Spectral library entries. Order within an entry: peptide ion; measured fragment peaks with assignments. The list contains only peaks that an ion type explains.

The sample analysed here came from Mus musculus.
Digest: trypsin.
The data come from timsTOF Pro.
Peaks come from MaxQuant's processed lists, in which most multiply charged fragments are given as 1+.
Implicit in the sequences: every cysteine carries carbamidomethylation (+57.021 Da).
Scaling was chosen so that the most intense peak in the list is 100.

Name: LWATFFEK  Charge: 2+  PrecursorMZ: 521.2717
```
| 258.1208 | 5 | = int. WA
| 272.1727 | 10 | = a(2)
| 276.1600 | 6 | = y(2)
| 300.1691 | 11 | = b(2)
| 423.2198 | 16 | = y(3)
| 456.2227 | 3 | = y(7)-NH3 2+
| 467.2261 | 10 | = int. ATFF
| 570.2888 | 16 | = y(4)
| 671.3444 | 15 | = y(5)
| 724.3683 | 5 | = y(6)-H2O
| 742.3755 | 100 | = y(6)
| 928.4585 | 34 | = y(7)
```
Est. probability: 99%

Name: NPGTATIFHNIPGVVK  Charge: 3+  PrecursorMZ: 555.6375
```
| 246.1782 | 17 | = y(2)
| 432.2544 | 27 | = y(8) 2+
| 499.3242 | 85 | = y(5)
| 505.7890 | 25 | = y(9) 2+
| 718.4052 | 42 | = y(14)-H2O 2+
| 726.4413 | 100 | = y(7)
| 727.4143 | 38 | = y(14) 2+
| 863.5124 | 32 | = y(8)
| 1224.7133 | 65 | = y(11)
| 1396.7902 | 16 | = y(13)
| 1550.8781 | 33 | = y(15)
```
Est. probability: 99%